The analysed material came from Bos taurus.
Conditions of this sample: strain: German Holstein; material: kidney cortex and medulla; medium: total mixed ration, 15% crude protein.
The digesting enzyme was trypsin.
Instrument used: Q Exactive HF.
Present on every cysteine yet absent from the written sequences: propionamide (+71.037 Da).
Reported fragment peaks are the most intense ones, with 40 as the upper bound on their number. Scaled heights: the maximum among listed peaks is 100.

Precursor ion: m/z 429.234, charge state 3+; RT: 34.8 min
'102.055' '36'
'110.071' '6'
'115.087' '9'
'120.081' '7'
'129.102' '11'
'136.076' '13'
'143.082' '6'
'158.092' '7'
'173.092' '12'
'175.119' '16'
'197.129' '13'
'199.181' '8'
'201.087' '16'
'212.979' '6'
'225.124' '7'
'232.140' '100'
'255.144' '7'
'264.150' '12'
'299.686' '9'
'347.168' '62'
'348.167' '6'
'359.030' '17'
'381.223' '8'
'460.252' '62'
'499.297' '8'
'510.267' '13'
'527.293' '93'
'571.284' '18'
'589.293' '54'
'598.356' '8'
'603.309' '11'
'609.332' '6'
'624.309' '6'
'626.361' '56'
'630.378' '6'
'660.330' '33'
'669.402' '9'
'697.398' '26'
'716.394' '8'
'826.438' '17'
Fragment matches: 175.119 (y1), 232.140 (y2), 347.168 (y3), 460.252 (y4), 589.293 (y5), 660.330 (y6), 527.293 (b4), 264.150 (b4^2), 626.361 (b5), 697.398 (b6), 826.438 (b7), 158.092 (y1-NH3), 571.284 (y5-H2O), 381.223 (b3-NH3), 510.267 (b4-NH3), 255.144 (b4-H2O^2), 609.332 (b5-NH3), 499.297 (a4), 669.402 (a6), 173.092 (int(AE-CO)), 201.087 (int(AE)), 102.055 (E immonium)
Rank 1: QRIEVAELDGR
Match confidence: 0.99
Modified residues: none
Theoretical neutral mass: 1284.6786 Da
Matched intensity: 81%
Bond coverage: 7 of 10
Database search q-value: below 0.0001
Protein match: Low-density lipoprotein receptor-related protein 2 (LRP2, F1N6H1)
Position in protein: 4161-4171
Organism: Bos taurus
Neutral mass: 1284.680 Da
Order not shown by the fragments: Q1-E4